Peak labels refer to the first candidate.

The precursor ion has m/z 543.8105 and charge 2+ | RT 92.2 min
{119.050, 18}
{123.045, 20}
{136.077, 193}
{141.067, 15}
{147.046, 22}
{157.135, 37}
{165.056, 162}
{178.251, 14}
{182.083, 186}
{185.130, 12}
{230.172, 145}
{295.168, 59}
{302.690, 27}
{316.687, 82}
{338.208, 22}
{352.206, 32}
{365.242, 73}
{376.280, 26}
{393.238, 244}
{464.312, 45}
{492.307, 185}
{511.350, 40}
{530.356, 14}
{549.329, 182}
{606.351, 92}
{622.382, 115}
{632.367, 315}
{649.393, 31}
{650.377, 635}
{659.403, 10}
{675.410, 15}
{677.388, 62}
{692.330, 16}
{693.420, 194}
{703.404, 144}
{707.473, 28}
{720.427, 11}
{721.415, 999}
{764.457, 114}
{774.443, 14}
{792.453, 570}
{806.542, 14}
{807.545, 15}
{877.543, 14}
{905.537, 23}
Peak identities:
136.077	Y immonium
157.135	int AL-CO
182.083	y_1
185.130	int AL
230.172	whole tag
295.168	y_2
365.242	a_1
393.238	b_1
464.312	a_2
492.307	b_2
549.329	b_3
622.382	a_4
632.367	b_4-H2O
650.377	b_4
693.420	a_5
703.404	b_5-H2O
721.415	b_5
764.457	a_6
774.443	b_6-H2O
792.453	b_6
877.543	a_7
905.537	b_7
Best candidate: (tmt)-YVGTAALY, probability 99%
Theoretical neutral mass: 1085.5960 Da
Explained intensity: 85%
Order not fixed by the main ion series: none

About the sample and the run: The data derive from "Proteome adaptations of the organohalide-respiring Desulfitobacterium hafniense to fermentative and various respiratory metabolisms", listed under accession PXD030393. The sample material stems from Desulfitobacterium hafniense DCB-2. Recorded for this sample: strain: DCB-2; material: cells; extract: OFF-Gel peptide fraction; fraction: 06. Digestion protease: trypsin. Instrument and fragmentation method: Orbitrap Fusion Lumos, HCD.